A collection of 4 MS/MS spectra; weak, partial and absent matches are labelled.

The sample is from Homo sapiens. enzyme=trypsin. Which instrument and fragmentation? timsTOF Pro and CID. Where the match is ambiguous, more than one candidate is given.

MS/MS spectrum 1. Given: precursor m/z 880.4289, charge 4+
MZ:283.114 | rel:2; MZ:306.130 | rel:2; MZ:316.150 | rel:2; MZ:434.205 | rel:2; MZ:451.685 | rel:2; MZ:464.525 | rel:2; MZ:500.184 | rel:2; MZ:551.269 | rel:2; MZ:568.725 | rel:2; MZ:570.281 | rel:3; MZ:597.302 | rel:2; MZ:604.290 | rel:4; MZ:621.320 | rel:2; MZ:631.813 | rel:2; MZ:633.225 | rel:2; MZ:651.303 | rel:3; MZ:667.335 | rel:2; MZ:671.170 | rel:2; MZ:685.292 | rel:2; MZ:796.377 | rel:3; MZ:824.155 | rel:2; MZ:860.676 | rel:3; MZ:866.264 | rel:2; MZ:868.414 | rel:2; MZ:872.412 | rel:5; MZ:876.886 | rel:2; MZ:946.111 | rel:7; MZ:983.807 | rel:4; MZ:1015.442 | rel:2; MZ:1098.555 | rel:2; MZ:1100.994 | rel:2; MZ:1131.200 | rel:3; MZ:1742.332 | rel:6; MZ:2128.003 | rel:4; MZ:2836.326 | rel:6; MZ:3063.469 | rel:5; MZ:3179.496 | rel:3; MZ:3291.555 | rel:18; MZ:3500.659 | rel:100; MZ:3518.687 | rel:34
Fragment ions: no assignments
Best candidate: no reliable match

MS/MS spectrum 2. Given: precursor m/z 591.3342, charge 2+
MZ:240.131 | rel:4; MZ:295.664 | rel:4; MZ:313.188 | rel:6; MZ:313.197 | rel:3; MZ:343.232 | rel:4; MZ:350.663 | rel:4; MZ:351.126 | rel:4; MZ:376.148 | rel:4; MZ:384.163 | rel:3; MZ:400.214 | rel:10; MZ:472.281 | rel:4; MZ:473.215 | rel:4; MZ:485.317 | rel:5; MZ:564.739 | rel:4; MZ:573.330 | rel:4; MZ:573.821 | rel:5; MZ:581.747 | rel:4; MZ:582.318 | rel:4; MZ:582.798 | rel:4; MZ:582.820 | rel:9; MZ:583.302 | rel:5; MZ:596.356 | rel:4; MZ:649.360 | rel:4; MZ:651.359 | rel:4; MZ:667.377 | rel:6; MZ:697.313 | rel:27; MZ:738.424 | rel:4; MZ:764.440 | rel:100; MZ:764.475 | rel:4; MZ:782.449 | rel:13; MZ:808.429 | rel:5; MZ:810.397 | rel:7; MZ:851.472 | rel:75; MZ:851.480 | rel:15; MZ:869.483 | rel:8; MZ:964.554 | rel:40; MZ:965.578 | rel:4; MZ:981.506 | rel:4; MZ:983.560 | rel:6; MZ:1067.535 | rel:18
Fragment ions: no assignments
Best candidate: unknown

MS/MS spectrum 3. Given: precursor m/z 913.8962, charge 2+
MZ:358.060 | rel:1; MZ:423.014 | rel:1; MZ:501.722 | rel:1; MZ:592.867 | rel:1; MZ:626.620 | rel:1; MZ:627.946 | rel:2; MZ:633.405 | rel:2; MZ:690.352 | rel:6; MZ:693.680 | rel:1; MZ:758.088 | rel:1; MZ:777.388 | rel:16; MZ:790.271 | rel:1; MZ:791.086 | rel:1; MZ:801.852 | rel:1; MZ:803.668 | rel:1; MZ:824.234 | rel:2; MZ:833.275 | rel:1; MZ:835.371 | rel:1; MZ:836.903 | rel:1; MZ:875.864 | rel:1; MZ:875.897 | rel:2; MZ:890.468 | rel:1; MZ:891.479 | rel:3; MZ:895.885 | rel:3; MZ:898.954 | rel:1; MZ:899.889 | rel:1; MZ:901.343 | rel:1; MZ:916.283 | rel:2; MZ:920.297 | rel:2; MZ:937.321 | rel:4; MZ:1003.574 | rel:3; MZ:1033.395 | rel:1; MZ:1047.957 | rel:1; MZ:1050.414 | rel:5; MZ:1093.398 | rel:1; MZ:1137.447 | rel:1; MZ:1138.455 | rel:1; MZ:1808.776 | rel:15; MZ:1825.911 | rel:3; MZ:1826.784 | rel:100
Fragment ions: y6 690.352, y7 777.388, b9 1050.414, b10 1137.447, parent 1826.784, b10 isotope 1138.455
Best candidate: EATSVYHDM[+15.9949]SIDSPMK 15%; else EATSVYH[+15.9949]DMSIDSPMK 5%; else none of these 80%

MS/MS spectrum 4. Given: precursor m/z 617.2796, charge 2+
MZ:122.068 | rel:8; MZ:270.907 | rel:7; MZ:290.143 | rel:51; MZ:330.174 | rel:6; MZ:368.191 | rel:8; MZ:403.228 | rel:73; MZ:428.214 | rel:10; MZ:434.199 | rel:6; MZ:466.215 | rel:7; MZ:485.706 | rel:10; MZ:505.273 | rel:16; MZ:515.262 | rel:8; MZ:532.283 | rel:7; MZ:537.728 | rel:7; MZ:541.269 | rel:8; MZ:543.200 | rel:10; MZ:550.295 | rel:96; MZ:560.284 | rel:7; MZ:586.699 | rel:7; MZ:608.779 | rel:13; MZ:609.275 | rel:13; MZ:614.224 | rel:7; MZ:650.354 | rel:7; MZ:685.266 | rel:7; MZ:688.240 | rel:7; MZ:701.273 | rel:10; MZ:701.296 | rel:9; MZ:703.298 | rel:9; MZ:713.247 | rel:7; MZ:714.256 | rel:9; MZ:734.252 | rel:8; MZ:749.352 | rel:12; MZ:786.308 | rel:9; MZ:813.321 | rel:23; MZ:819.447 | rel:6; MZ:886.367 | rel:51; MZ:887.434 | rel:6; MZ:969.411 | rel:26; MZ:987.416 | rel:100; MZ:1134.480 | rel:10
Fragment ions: no assignments
Best candidate: unknown